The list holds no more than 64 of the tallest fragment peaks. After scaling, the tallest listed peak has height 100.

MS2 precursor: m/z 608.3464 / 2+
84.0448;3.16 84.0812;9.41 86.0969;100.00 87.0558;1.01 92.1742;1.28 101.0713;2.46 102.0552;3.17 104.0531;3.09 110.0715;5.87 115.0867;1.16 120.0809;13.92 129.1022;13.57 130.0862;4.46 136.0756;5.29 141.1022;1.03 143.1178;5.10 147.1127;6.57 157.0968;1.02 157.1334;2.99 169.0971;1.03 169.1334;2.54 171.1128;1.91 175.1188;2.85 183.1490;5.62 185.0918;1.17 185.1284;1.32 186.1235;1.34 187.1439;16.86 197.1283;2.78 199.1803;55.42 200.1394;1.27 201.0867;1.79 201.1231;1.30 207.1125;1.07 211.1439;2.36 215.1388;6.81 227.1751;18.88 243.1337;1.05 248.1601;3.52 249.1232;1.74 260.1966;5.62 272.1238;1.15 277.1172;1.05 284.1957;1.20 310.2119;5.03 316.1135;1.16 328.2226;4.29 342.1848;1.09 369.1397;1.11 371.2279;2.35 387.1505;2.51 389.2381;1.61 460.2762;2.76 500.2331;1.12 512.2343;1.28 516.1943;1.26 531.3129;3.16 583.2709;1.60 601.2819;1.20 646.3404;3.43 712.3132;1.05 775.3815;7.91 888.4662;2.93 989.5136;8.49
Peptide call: IITIEDAAELK - high, 99%
Molecular formula: C54H94N12O19; Theoretical neutral mass: 1214.6758 Da; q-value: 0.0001; From protein: Type II/IV secretion system protein, ATP binding domain (tadA, B6EQZ6); Residues: 226-236; Stretches of unproven order: none
Explained peaks: imm(E-H2O) = 84.0448, imm(K-NH3) = 84.0812, imm(L/I) = 86.0969, imm(E) = 102.0552, y1-H2O = 129.1022, y1-NH3 = 130.0862, y1 = 147.1127, IT-CO internal = 187.1439, IT-H2O internal = 197.1283, a2 = 199.1803, AE internal = 201.0867, IT internal = 215.1388, b2 = 227.1751, IE internal = 243.1337, y2 = 260.1966, AAE internal = 272.1238, b3-H2O = 310.2119, EDA internal = 316.1135, b3 = 328.2226, y3-H2O = 371.2279, EDAA internal = 387.1505, y3 = 389.2381, y4 = 460.2762, y5 = 531.3129, y6 = 646.3404, y7 = 775.3815, y8 = 888.4662, y9 = 989.5136

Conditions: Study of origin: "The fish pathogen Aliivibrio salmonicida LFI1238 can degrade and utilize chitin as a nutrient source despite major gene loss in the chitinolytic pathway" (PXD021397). The analysed material came from Aliivibrio salmonicida LFI1238. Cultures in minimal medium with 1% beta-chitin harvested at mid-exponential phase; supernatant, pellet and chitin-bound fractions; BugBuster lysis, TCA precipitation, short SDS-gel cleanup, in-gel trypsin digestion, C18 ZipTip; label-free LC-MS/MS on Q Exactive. Experimental condition: strain: LFI1238; medium: minimal medium with 1% beta-chitin as sole carbon source; time: mid-exponential phase. Digestion protease: trypsin. The instrument was Q Exactive, and the fragmentation method was HCD.